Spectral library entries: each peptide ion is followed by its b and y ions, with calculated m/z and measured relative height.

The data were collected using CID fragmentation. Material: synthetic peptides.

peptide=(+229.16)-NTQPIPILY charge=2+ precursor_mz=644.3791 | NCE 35
295.17 ... 12 y(2); 505.30 ... 73 y(4); 573.32 ... 14 b(3)
715.44 ... 12 y(6); 783.46 ... 100 b(5); 944.55 ... 1 y(8)
993.59 ... 25 b(7); 1106.68 ... 3 b(8)

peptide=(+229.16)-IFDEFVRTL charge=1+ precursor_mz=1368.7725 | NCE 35
488.32 ... 2 y(4); 490.32 ... 3 b(2); 605.35 ... 33 b(3)
635.39 ... 21 y(5); 734.39 ... 16 b(4); 764.43 ... 100 y(6)
879.46 ... 6 y(7); 881.46 ... 25 b(5); 980.53 ... 28 b(6)
1026.53 ... 4 y(8); 1136.63 ... 32 b(7); 1237.68 ... 14 b(8)

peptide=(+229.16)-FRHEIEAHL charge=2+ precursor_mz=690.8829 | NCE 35
269.16 ... 6 y(2); 340.20 ... 4 y(3); 400.22 ... 2 b(4)^2
456.77 ... 2 b(5)^2; 469.24 ... 3 y(4); 521.29 ... 17 b(6)^2
533.34 ... 5 b(2); 556.81 ... 18 b(7)^2; 582.32 ... 7 y(5)
625.34 ... 100 b(8)^2; 670.40 ... 4 b(3); 711.37 ... 1 y(6)
799.44 ... 8 b(4); 848.43 ... 4 y(7); 912.53 ... 7 b(5)
1004.53 ... 1 y(8); 1041.57 ... 18 b(6); 1112.60 ... 21 b(7)

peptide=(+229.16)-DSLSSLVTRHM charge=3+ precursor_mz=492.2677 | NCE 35
150.06 ... 3 y(1); 272.64 ... 4 y(4)^2; 287.12 ... 8 y(2)
322.17 ... 23 y(5)^2; 345.20 ... 8 b(1); 378.71 ... 12 y(6)^2
422.23 ... 18 y(7)^2; 432.23 ... 10 b(2); 443.22 ... 20 y(3)
465.74 ... 18 y(8)^2; 522.29 ... 1 y(9)^2; 544.27 ... 100 y(4)
545.31 ... 50 b(3); 565.80 ... 2 y(10)^2; 594.84 ... 37 b(9)^2
632.35 ... 20 b(4); 643.33 ... 94 y(5); 663.37 ... 87 b(10)^2
719.38 ... 54 b(5); 756.42 ... 10 y(6); 832.46 ... 35 b(6)
843.45 ... 6 y(7); 930.48 ... 2 y(8); 931.53 ... 4 b(7)

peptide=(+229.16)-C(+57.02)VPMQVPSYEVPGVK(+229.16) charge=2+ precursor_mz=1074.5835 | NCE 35
376.28 ... 12 y(1); 390.20 ... 18 b(1); 475.34 ... 4 y(2)
489.27 ... 33 b(2); 532.37 ... 3 y(3); 586.32 ... 1 b(3)
629.42 ... 100 y(4); 717.36 ... 13 b(4); 728.49 ... 19 y(5)
830.45 ... 3 y(13)^2; 845.42 ... 44 b(5); 857.53 ... 7 y(6)
879.99 ... 2 y(14)^2; 944.49 ... 87 b(6); 1020.59 ... 5 y(7)
1041.54 ... 11 b(7); 1107.62 ... 2 y(8); 1128.57 ... 2 b(8)
1204.68 ... 87 y(9); 1291.64 ... 4 b(9); 1303.75 ... 14 y(10)
1420.68 ... 18 b(10); 1431.80 ... 5 y(11); 1519.75 ... 41 b(11)
1562.84 ... 2 y(12); 1659.90 ... 41 y(13); 1758.97 ... 2 y(14)
1772.89 ... 6 b(14)

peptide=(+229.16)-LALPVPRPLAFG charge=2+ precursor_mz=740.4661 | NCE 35
343.25 ... 22 b(1); 414.29 ... 47 b(2); 488.83 ... 8 b(7)^2
504.28 ... 3 y(5); 527.38 ... 48 b(3); 593.90 ... 2 b(9)^2
624.43 ... 3 b(4); 629.42 ... 6 b(10)^2; 702.95 ... 12 b(11)^2
723.50 ... 23 b(5); 757.44 ... 12 y(7); 856.50 ... 3 y(8)
953.56 ... 100 y(9); 976.65 ... 3 b(7); 1066.64 ... 18 y(10)
1137.68 ... 27 y(11)

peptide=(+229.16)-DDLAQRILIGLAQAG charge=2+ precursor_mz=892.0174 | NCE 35
345.20 ... 9 b(1); 346.17 ... 2 y(4); 459.26 ... 2 y(5)
460.22 ... 22 b(2); 516.28 ... 1 y(6); 521.30 ... 3 b(7)^2
573.31 ... 4 b(3); 577.84 ... 10 b(8)^2; 629.36 ... 2 y(7)
634.38 ... 10 b(9)^2; 644.35 ... 5 b(4); 662.89 ... 17 b(10)^2
719.43 ... 23 b(11)^2; 719.92 ... 17 y(14)^2; 742.45 ... 1 y(8)
754.95 ... 41 b(12)^2; 772.40 ... 4 b(5); 818.98 ... 100 b(13)^2
854.50 ... 51 b(14)^2; 928.50 ... 4 b(6); 1011.63 ... 4 y(10)
1041.59 ... 5 b(7); 1139.69 ... 3 y(11); 1154.67 ... 12 b(8)
1210.73 ... 6 y(12); 1267.76 ... 19 b(9); 1323.81 ... 21 y(13)
1324.78 ... 19 b(10); 1437.86 ... 8 b(11); 1438.84 ... 11 y(14)
1508.90 ... 7 b(12)

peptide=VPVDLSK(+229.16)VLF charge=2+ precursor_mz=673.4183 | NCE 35
197.13 ... 2 b(2); 279.17 ... 9 y(2); 296.20 ... 4 b(3)
378.24 ... 4 y(3); 411.22 ... 11 b(4); 468.31 ... 2 y(6)^2
484.80 ... 67 b(7)^2; 524.31 ... 12 b(5); 525.82 ... 24 y(7)^2
534.34 ... 85 b(8)^2; 575.36 ... 3 y(8)^2; 590.88 ... 100 b(9)^2
611.34 ... 4 b(6); 623.88 ... 44 y(9)^2; 735.50 ... 13 y(4)
822.53 ... 30 y(5); 935.61 ... 11 y(6); 968.60 ... 16 b(7)
1050.64 ... 18 y(7); 1067.67 ... 18 b(8); 1149.71 ... 8 y(8)